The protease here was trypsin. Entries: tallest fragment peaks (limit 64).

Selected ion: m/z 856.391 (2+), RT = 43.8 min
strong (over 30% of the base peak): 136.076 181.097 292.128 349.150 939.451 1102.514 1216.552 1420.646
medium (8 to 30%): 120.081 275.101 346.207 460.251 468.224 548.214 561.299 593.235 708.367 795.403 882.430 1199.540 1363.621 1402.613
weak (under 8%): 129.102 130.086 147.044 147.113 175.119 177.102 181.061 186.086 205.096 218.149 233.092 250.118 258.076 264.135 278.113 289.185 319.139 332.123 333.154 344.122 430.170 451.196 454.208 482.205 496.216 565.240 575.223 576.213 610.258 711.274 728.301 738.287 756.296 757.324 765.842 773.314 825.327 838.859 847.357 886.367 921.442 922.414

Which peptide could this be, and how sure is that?
YQGFNYGSSFTNGAAK
Est. probability: 0.99
Competing matches: none

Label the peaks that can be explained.
147.113 -> y1, 218.149 -> y2, 289.185 -> y3, 346.207 -> y4, 460.251 -> y5, 561.299 -> y6, 708.367 -> y7, 795.403 -> y8, 882.430 -> y9, 939.451 -> y10, 1102.514 -> y11, 1216.552 -> y12, 1363.621 -> y13, 1420.646 -> y14, 292.128 -> b2, 349.150 -> b3, 496.216 -> b4, 610.258 -> b5, 773.314 -> b6, 129.102 -> y1-H2O, 130.086 -> y1-NH3, 921.442 -> y10-H2O, 922.414 -> y10-NH3, 1199.540 -> y12-NH3, 765.842 -> y15-H2O(2+), 275.101 -> b2-NH3, 332.123 -> b3-NH3, 593.235 -> b5-NH3, 756.296 -> b6-NH3, 264.135 -> a2, 468.224 -> a4, 177.102 -> int. GF-CO, 186.086 -> int. QG, 205.096 -> int. GF, 250.118 -> int. NY-CO, 278.113 -> int. NY, 319.139 -> int. GFN, 333.154 -> int. QGF, 482.205 -> int. GFNY, 120.081 -> Imm-F, 136.076 -> Imm-Y

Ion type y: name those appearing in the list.
y1, y2, y3, y4, y5, y6, y7, y8, y9, y10, y11, y12, y13 and y14.